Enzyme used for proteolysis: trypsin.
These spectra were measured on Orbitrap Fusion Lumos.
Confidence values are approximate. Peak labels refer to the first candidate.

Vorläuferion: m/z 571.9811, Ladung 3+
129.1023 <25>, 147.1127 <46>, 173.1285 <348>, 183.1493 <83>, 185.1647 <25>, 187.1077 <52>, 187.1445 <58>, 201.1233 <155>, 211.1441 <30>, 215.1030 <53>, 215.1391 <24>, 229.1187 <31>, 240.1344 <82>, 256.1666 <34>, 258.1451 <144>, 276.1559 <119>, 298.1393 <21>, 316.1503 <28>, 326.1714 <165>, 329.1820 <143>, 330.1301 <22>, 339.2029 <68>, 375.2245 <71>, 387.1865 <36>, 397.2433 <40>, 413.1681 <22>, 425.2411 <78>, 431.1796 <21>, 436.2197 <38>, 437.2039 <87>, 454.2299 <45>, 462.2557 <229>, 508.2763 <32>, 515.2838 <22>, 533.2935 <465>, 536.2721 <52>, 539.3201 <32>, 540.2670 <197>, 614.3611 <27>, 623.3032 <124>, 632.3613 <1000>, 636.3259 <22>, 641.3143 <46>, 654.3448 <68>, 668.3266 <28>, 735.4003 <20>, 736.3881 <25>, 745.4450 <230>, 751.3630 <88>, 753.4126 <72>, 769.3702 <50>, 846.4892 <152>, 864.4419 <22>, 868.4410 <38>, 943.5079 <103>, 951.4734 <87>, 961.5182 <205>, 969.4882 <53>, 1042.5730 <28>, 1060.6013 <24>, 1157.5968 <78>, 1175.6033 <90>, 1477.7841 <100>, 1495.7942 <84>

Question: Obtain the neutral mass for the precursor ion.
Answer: 1712.921 Da [(m/z − 1.00728) × 3].

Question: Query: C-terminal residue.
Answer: Lysine [K].

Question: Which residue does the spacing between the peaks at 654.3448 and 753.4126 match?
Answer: Subtraction gives 99.0678, which matches the residue mass of valine (V) (99.0684).

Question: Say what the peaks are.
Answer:
147.1127,y(1)+ +K
276.1559,y(2)+ +E
375.2245,y(3)+ +V
462.2557,y(4)+ +S
533.2935,y(5)+ +A
632.3613,y(6)+ +V
745.4450,y(7)+ +I
846.4892,y(8)+ +T
961.5182,y(9)+ +D
201.1233,b(2)+ +TV
329.1820,b(3)+ +Q
539.3201,b(5)+ +PI
654.3448,b(6)+ +D
753.4126,b(7)+ +V
868.4410,b(8)+ +D
969.4882,b(9)+ +T
129.1023,y(1)-H2O+
258.1451,y(2)-H2O+
515.2838,y(5)-H2O+
943.5079,y(9)-H2O+
1042.5730,y(10)-H2O+
1157.5968,y(11)-H2O+
1495.7942,y(14)-H2O+
735.4003,b(7)-H2O+
736.3881,b(7)-NH3+
951.4734,b(9)-H2O+
173.1285,a(2)+
183.1493,int(PI-CO)
187.1077,int(SV)
187.1445,int(TI-CO)
211.1441,int(PI)
215.1030,int(DV)
215.1391,int(TI)
229.1187,int(ID)
298.1393,int(VDT-H2O)
316.1503,int(VDT)
326.1714,int(PID)
330.1301,int(DVD)
339.2029,int(QPI)
387.1865,int(ASVE)
425.2411,int(PIDV)
431.1796,int(DVDT)
454.2299,int(QPID)
540.2670,int(PIDVD)
641.3143,int(PIDVDT)

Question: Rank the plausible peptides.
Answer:
1) TVQPIDVDTIVASVEK (secure, 99%)

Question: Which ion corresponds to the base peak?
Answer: At m/z 632.3613: y(6)+, corresponding to the last 6 residues (VASVEK), charge 1+.

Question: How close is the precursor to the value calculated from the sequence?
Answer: The calculated m/z comes out at 571.9805, for an error of +1.1 ppm.

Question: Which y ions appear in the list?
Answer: y1, y2, y3, y4, y5, y6, y7, y8 and y9.

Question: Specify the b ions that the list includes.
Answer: b2, b3, b5, b6, b7, b8 and b9.